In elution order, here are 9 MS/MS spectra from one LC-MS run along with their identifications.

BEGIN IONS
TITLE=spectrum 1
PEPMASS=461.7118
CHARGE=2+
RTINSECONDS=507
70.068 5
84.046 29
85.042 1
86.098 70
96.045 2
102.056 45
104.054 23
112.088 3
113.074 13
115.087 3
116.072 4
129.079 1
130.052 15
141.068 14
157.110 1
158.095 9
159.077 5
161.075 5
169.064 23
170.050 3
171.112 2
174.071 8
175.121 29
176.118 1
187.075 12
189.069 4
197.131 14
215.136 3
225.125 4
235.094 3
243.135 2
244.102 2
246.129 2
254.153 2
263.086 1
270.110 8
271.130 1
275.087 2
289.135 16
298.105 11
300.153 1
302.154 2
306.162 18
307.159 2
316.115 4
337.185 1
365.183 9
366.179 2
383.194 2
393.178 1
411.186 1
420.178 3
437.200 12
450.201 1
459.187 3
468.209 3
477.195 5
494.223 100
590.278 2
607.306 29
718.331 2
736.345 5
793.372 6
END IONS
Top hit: EGELGMMR
Certainty: near certain
Theoretical neutral mass: 921.4048 Da
Share of listed intensity explained: 80%
Cleavages seen: 7 of 7
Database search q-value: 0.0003
Organism: Apis mellifera
Annotation:
immonium E-H2O: 84.046
immonium L/I: 86.098
a1: 102.056
immonium M: 104.054
immonium R-NH3: 112.088
y1-H2O: 157.110
y1-NH3: 158.095
a2: 159.077
int. GM-CO: 161.075
b2-H2O: 169.064
int. LG: 171.112
y1: 175.121
b2: 187.075
int. GM: 189.069
int. EL-CO: 215.136
int. EL-H2O: 225.125
int. MM-CO: 235.094
int. EL: 243.135
int. MM: 263.086
y2-NH3: 289.135
b3-H2O: 298.105
int. GEL: 300.153
int. LGM: 302.154
y2: 306.162
b3: 316.115
b4-H2O: 411.186
y3-NH3: 420.178
y3: 437.200
b5-H2O: 468.209
y4-NH3: 477.195
y4: 494.223
y5-NH3: 590.278
y5: 607.306
y6-H2O: 718.331
y6: 736.345
y7: 793.372

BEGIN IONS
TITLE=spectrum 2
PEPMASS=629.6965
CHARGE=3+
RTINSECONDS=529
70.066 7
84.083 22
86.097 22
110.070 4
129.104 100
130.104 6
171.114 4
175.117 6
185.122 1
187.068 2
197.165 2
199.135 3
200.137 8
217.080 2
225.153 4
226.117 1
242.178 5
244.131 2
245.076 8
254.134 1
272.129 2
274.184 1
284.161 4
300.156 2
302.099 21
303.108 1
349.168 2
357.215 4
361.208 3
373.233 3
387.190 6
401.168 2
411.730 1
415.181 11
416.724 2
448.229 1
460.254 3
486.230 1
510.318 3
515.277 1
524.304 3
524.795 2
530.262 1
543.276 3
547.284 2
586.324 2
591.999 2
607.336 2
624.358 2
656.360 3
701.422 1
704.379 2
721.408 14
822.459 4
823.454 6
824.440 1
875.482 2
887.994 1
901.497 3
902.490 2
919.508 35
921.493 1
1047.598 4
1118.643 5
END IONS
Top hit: LKDEGLIAKPTPNHVVR
Certainty: near certain
Theoretical neutral mass: 1886.0738 Da
Share of listed intensity explained: 52%
Cleavages seen: 15 of 16
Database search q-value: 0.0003
Organism: Apis mellifera
Annotation:
immonium P: 70.066
immonium K-NH3: 84.083
immonium L/I: 86.097
immonium H: 110.070
y1: 175.117
y2: 274.184
int. EGL: 300.156
int. DEG: 302.099
b3: 357.215
y6++: 361.208
y7++: 411.730
int. DEGL: 415.181
int. PNHV: 448.229
y8++: 460.254
y4: 510.318
a5: 515.277
y9++: 524.304
b10-NH3++: 524.795
b5: 543.276
y16+++: 591.999
y5-NH3: 607.336
y5: 624.358
b6: 656.360
y13++: 701.422
y6-NH3: 704.379
y6: 721.408
y7: 822.459
y15++: 823.454
y8-H2O: 901.497
y8-NH3: 902.490
y8: 919.508
y9: 1047.598
y10: 1118.643

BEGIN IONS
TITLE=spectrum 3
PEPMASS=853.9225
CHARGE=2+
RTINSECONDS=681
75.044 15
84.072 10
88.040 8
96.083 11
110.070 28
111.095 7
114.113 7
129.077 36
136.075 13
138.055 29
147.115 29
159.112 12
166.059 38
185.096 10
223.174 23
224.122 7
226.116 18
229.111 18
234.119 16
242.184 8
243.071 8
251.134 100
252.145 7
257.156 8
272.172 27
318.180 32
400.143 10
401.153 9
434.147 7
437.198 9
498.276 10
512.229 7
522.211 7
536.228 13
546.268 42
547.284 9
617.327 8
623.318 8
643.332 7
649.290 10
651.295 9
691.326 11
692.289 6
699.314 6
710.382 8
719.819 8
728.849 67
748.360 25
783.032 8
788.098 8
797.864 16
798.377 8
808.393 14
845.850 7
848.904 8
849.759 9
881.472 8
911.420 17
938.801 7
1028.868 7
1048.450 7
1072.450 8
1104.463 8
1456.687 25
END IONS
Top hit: LHPDGEHLVYPMGNK
Certainty: very likely
Theoretical neutral mass: 1705.8246 Da
Share of listed intensity explained: 29%
Cleavages seen: 6 of 14
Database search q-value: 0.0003
Organism: Apis mellifera
Annotation:
immonium D: 88.040
immonium H: 110.070
immonium Y: 136.075
y1: 147.115
y3: 318.180
y5: 546.268
b6: 649.290
y6-NH3: 692.289
y13-H2O++: 719.819
y13++: 728.849
y7: 808.393
y13: 1456.687

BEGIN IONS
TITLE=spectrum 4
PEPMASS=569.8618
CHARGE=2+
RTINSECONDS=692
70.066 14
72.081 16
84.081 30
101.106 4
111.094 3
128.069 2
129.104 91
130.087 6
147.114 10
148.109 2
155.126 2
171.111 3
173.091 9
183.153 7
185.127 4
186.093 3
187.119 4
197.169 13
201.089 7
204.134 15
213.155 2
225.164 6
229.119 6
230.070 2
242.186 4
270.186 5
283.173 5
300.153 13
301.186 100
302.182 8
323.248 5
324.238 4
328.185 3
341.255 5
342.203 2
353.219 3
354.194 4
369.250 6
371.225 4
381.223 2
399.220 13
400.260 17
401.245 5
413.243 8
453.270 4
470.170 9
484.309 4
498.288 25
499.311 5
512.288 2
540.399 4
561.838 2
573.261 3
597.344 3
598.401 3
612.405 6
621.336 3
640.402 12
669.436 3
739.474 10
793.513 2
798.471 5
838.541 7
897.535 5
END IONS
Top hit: KIVEAVVVPGK
Certainty: near certain
Theoretical neutral mass: 1137.7121 Da
Share of listed intensity explained: 77%
Cleavages seen: 9 of 10
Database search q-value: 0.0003
Organism: Apis mellifera
Annotation:
immonium P: 70.066
immonium V: 72.081
immonium K-NH3: 84.081
a1: 101.106
y1-H2O: 129.104
y1-NH3: 130.087
y1: 147.114
int. AV: 171.111
int. EA-CO: 173.091
int. EA: 201.089
y2: 204.134
b2-NH3: 225.164
int. VE: 229.119
b2: 242.186
int. AVV: 270.186
y3-H2O: 283.173
int. VEA: 300.153
y3: 301.186
b3-H2O: 323.248
b3: 341.255
int. IVE: 342.203
int. VVPG: 353.219
int. AVVV: 369.250
int. VEAV: 399.220
y4: 400.260
int. IVEA: 413.243
b4-NH3: 453.270
y6: 598.401
a6: 612.405
b6: 640.402
y7: 669.436
b7: 739.474
y8: 798.471
b8: 838.541
y9: 897.535

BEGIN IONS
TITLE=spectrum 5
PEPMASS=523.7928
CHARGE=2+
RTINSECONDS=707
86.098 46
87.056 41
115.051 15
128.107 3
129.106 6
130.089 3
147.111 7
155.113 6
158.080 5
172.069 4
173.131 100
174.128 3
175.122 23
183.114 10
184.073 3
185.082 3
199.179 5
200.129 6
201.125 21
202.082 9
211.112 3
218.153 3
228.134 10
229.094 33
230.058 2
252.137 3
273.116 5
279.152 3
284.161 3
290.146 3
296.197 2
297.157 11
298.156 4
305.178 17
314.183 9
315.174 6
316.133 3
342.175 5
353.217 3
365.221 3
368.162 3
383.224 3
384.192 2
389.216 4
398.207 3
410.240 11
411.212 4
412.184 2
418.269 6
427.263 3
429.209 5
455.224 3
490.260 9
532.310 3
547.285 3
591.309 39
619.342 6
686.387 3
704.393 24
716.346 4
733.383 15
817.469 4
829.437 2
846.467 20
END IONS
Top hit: SLLNSNISAK
Certainty: near certain
Theoretical neutral mass: 1045.5768 Da
Share of listed intensity explained: 55%
Cleavages seen: 8 of 9
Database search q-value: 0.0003
Organism: Apis mellifera
Annotation:
immonium L/I: 86.098
immonium N: 87.056
y1-NH3: 130.089
y1: 147.111
a2: 173.131
b2-H2O: 183.114
int. NS-H2O: 184.073
b2: 201.125
int. NS: 202.082
y2: 218.153
int. LN: 228.134
b3-H2O: 296.197
y3: 305.178
b4-H2O: 410.240
b4-NH3: 411.212
y4: 418.269
int. LNSN: 429.209
y5: 532.310
y6: 619.342
y7-NH3: 716.346
y7: 733.383
b8: 829.437
y8: 846.467

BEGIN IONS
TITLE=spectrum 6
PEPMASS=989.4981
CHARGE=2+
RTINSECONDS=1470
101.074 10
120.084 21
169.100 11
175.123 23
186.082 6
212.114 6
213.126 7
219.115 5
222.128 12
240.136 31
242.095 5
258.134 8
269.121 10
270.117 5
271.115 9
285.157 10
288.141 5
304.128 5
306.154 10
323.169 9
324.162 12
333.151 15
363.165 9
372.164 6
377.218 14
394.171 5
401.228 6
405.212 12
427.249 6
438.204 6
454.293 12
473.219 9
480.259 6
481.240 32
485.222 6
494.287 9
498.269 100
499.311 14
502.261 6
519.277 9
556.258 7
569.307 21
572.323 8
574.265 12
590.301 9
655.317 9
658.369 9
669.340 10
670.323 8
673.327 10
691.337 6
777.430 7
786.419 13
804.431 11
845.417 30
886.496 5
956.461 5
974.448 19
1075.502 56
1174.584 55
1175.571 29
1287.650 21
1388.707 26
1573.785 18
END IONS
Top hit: VSAFGQTIVTEFEAPPER
Certainty: near certain
Theoretical neutral mass: 1976.9844 Da
Share of listed intensity explained: 70%
Cleavages seen: 11 of 17
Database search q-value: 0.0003
Organism: Apis mellifera
Annotation:
immonium Q: 101.074
immonium F: 120.084
b2-H2O: 169.100
y1: 175.123
int. AF: 219.115
b3-H2O: 240.136
int. FGQ: 333.151
int. SAFG: 363.165
a4: 377.218
y3: 401.228
b4: 405.212
y4-H2O: 480.259
y4-NH3: 481.240
y4: 498.269
y5: 569.307
b6: 590.301
b7-H2O: 673.327
b7: 691.337
b8-H2O: 786.419
b8: 804.431
y7: 845.417
b9-NH3: 886.496
y8-H2O: 956.461
y8: 974.448
y9: 1075.502
y10: 1174.584
y10 iso1: 1175.571
y11: 1287.650
y12: 1388.707
y14: 1573.785

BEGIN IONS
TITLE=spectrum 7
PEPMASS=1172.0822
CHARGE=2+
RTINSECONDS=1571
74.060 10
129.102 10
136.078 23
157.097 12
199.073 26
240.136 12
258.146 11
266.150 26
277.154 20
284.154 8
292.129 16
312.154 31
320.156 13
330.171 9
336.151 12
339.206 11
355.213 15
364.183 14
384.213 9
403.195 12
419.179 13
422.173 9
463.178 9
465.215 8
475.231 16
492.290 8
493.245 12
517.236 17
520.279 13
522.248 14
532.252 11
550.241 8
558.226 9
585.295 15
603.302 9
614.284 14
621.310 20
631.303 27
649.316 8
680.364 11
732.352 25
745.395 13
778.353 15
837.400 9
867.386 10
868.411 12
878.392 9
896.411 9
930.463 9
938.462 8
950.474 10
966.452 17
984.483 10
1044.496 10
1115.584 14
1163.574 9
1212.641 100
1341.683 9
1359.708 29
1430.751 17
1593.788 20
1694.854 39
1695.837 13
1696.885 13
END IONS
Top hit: ESLYGVTYAFPQLEYQVAHK
Certainty: near certain
Theoretical neutral mass: 2342.1583 Da
Share of listed intensity explained: 67%
Cleavages seen: 11 of 19
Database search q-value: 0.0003
Organism: Apis mellifera
Annotation:
immonium T: 74.060
y1-H2O: 129.102
immonium Y: 136.078
int. GV: 157.097
b2-H2O: 199.073
int. GVT-H2O: 240.136
int. GVT: 258.146
int. LY: 277.154
int. YQ: 292.129
b3-H2O: 312.154
int. YGV: 320.156
b3: 330.171
int. TYA: 336.151
int. PQL: 339.206
y3: 355.213
int. SLY: 364.183
b4-H2O: 475.231
b4: 493.245
b5-H2O: 532.252
b5: 550.241
b6-H2O: 631.303
b6: 649.316
y11++: 680.364
b7-H2O: 732.352
y6: 745.395
b9-H2O: 966.452
b9: 984.483
y9: 1115.584
p-NH3++: 1163.574
y10: 1212.641
y11-H2O: 1341.683
y11: 1359.708
y12: 1430.751
y13: 1593.788
y14: 1694.854
y14 iso1: 1695.837

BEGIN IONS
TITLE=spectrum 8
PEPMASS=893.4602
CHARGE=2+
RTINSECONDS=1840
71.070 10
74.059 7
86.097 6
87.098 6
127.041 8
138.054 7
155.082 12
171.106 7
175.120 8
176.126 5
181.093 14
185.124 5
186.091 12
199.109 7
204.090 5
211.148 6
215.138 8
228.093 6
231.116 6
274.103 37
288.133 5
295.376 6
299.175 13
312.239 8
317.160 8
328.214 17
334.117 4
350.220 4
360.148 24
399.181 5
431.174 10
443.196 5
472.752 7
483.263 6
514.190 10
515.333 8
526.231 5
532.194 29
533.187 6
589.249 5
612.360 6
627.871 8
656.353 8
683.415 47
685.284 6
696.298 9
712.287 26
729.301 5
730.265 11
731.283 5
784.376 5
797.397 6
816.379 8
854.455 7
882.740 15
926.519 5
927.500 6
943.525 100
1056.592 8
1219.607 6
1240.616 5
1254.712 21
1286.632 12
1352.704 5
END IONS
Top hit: [-17.0265]-QFTGDPTLPYPANLLR
Certainty: very likely
Theoretical neutral mass: 1784.9097 Da
Share of listed intensity explained: 57%
Cleavages seen: 7 of 15
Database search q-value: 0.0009
Organism: Apis mellifera
Annotation:
immonium T: 74.059
immonium L/I: 86.097
y1: 175.120
int. PT-H2O: 181.093
int. PT: 199.109
int. TL: 215.138
a2: 231.116
int. TGD: 274.103
int. ANL: 299.175
b3: 360.148
b4-H2O: 399.181
b5-H2O: 514.190
y4: 515.333
b5: 532.194
y11++: 627.871
y6: 683.415
b7-H2O: 712.287
y8-NH3: 926.519
y8: 943.525
y9: 1056.592
y11: 1254.712
y12-NH3: 1352.704

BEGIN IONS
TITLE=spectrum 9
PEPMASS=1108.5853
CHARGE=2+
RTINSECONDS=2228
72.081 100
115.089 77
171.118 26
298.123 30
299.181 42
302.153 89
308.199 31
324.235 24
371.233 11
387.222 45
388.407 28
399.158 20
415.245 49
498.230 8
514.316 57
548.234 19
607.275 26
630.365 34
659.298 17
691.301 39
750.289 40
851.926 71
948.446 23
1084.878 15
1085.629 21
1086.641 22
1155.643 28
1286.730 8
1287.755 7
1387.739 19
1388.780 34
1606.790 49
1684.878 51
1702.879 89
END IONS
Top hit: VLMAVPSMTMAPIIMNVIER
Certainty: very likely
Theoretical neutral mass: 2215.1601 Da
Share of listed intensity explained: 53%
Cleavages seen: 6 of 19
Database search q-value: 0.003
Organism: Apis mellifera
Annotation:
immonium V: 72.081
int. AV: 171.118
int. MAV: 302.153
int. PII: 324.235
b4: 415.245
b5: 514.316
int. PSMTM: 548.234
y5: 630.365
y15++: 851.926
y10: 1155.643
y11: 1286.730
y12: 1387.739
y15-H2O: 1684.878
y15: 1702.879

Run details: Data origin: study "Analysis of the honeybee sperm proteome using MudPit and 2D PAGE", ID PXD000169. The biological source of the sample is Apis mellifera. The digesting enzyme was trypsin.